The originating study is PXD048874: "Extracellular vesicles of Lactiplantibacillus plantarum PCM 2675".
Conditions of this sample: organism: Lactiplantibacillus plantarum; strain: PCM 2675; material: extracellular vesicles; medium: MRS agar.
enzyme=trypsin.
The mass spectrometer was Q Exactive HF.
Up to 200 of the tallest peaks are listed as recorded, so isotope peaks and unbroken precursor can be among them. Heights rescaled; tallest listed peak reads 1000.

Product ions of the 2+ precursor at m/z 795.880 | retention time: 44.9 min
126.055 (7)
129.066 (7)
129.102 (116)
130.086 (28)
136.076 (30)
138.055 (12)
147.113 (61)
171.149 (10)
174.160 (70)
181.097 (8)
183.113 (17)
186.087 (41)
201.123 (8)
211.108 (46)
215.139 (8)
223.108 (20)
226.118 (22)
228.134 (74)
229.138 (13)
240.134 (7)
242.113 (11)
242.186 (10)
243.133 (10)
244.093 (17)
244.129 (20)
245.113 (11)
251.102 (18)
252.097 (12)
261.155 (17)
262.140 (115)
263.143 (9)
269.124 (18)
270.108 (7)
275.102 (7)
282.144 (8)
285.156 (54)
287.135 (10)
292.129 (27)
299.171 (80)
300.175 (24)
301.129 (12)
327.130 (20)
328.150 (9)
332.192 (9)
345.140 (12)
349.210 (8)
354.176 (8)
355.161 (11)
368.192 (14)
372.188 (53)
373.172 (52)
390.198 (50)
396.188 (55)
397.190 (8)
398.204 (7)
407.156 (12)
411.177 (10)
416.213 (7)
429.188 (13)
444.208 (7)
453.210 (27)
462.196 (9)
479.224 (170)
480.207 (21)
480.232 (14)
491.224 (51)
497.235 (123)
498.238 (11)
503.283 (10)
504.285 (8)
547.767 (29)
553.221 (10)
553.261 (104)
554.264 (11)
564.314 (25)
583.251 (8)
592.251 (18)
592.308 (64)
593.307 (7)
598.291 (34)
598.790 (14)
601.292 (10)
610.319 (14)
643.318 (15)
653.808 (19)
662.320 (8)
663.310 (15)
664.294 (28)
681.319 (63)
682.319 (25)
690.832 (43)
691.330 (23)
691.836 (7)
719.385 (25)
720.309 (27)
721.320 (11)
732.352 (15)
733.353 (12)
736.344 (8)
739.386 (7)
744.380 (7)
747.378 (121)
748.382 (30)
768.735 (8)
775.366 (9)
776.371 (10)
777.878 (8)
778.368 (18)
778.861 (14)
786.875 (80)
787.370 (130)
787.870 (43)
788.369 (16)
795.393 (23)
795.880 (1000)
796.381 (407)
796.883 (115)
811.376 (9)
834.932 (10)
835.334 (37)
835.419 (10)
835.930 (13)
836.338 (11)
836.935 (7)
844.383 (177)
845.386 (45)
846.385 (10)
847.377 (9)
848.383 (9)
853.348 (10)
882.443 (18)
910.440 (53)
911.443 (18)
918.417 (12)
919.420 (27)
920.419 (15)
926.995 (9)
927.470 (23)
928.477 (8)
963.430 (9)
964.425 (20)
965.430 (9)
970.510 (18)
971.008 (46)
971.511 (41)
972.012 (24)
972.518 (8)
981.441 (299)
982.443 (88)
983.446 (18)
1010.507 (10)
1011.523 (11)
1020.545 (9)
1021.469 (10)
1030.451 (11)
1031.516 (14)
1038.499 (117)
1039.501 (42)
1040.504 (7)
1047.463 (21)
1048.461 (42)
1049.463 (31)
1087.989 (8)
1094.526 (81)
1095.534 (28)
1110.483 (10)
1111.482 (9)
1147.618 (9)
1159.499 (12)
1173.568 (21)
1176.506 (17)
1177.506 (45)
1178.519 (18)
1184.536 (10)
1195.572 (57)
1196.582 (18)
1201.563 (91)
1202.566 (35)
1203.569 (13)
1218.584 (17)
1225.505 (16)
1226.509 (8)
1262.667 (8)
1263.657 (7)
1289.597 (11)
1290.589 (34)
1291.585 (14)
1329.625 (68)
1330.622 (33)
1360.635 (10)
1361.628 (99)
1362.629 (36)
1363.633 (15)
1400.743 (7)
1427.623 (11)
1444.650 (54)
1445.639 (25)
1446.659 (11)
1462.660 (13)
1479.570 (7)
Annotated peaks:
147.113  y1 +K
262.140  y2 +D
390.198  y3 +Q
553.261  y4 +Y
681.319  y5 +Q
844.383  y6 +Y
981.441  y7 +H
491.224  y7++
1094.526  y8 +I
547.767  y8++
1195.572  y9 +T
598.291  y9++
662.320  y10++ +Q
690.832  y11++ +G
211.108  b2 +(pyro)-QV
396.188  b4 +GQ
497.235  b5 +T
610.319  b6 +I
747.378  b7 +H
910.440  b8 +Y
1038.499  b9 +Q
1201.563  b10 +Y
1329.625  b11 +Q
1444.650  b12 +D
129.102  y1-H2O
130.086  y1-NH3
244.129  y2-H2O
245.113  y2-NH3
372.188  y3-H2O
373.172  y3-NH3
663.310  y5-H2O
664.294  y5-NH3
963.430  y7-H2O
653.808  y10-NH3++
251.102  b3-NH3
479.224  b5-H2O
480.207  b5-NH3
592.308  b6-H2O
1021.469  b9-NH3
1184.536  b10-NH3
1427.623  b12-NH3
183.113  a2
240.134  a3
368.192  a4
719.385  a7
882.443  a8
1010.507  a9
1173.568  a10
786.875  prec-H2O++
787.370  prec-NH3++
795.880  prec++
186.087  internal GQ
215.139  internal TI
244.093  internal QD
269.124  internal GQT-H2O
285.156  internal VGQ
287.135  internal GQT
292.129  internal YQ
301.129  internal HY
407.156  internal YQD
429.188  internal HYQ
583.251  internal YQYQ
592.251  internal HYQY
136.076  Y immonium
263.143  y2 isotope
397.190  b4 isotope
480.232  b5-H2O isotope
498.238  b5 isotope
554.264  y4 isotope
593.307  b6-H2O isotope
598.790  y9++ isotope
682.319  y5 isotope
691.330  y11++ isotope
691.836  y11++ 2nd isotope
748.382  b7 isotope
787.870  prec-NH3++ isotope
788.369  prec-NH3++ 2nd isotope
796.381  prec++ isotope
796.883  prec++ 2nd isotope
845.386  y6 isotope
846.385  y6 2nd isotope
911.443  b8 isotope
982.443  y7 isotope
983.446  y7 2nd isotope
1039.501  b9 isotope
1040.504  b9 2nd isotope
1095.534  y8 isotope
1196.582  y9 isotope
1202.566  b10 isotope
1203.569  b10 2nd isotope
1330.622  b11 isotope
Rank 1: (pyro)-QVGQTIHYQYQDK [secure]
Mods: cyclisation to pyroglutamate on the N-terminus
Monoisotopic mass: 1589.7474 Da
Share of listed intensity explained: 74%
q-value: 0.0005
Protein match: N-acetylmuramoyl-L-alanine amidase (LPJSA22_01565, A0A1E3KU41)
Stretches of unproven order: Q1-V2